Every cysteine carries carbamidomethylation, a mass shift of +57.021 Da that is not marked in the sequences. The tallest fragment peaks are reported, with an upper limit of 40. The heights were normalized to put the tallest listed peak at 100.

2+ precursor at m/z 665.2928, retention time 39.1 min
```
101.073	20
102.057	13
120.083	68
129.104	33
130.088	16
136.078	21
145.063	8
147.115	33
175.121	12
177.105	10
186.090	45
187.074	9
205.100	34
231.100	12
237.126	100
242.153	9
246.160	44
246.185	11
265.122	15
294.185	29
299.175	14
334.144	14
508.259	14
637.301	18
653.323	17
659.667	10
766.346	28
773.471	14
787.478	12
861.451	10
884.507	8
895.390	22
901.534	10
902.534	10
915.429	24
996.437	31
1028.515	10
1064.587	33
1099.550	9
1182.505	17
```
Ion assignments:
mz,ion
175.121,y1
246.160,y2
508.259,y4
637.301,y5
766.346,y6
895.390,y7
996.437,y8
1182.505,y10
205.100,b2
334.144,b3
177.105,a2
102.057,Imm-E
120.083,Imm-F
Match: FGETEEEFDAR
Estimated probability: 99%
Mods: none
Formula: C57H80N14O23
Monoisotopic mass: 1328.5521 Da
Precursor error: +14.3 ppm
Matched intensity: 37%
Backbone bonds with an ion: 9 of 10
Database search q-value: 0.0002
Species: Carnobacterium maltaromaticum
Neutral mass: 1328.571 Da

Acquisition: Sample conditions: material: bacterial cells; medium: meat simulation medium; time: exponential growth phase. The sample was digested using trypsin. Mass spectrometer: Q Exactive HF-X. Fragmentation method: HCD.